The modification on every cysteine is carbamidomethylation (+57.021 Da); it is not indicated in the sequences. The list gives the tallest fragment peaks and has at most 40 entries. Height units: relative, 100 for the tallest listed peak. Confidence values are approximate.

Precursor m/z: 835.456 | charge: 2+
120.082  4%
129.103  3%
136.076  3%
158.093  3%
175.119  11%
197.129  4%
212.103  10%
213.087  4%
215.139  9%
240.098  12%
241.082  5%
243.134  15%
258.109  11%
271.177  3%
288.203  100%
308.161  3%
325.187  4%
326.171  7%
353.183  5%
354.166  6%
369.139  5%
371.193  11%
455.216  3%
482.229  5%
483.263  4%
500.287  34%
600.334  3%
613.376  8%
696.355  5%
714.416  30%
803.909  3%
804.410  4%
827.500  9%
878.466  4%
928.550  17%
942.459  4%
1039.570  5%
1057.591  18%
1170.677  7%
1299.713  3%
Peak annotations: 288.203 is y2, 500.287 is y4, 714.416 is y6, 1057.591 is y9, 928.550 is y8, 243.134 is b2, 240.098 is int. EQ-18, 371.193 is b3, 258.109 is int. EQ, 175.119 is y1, 215.139 is a2, 827.500 is y7, 326.171 is int. IPD, 1170.677 is y10, 354.166 is b3-17, 482.229 is b4-18, 353.183 is b3-18, 213.087 is int. PD, 271.177 is y2-17, 1299.713 is y11, 158.093 is y1-17
ID: LEQELETITIPDLR
Match confidence: almost certain, 99%
Modified residues: none
Bonds covered: 10 of 13
Protein match: Phospholipid transfer protein (PLTP, P55058)
Location: 42-55
Taxon: Homo sapiens

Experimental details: The analysed material came from Homo sapiens. Fragmentation was carried out by HCD.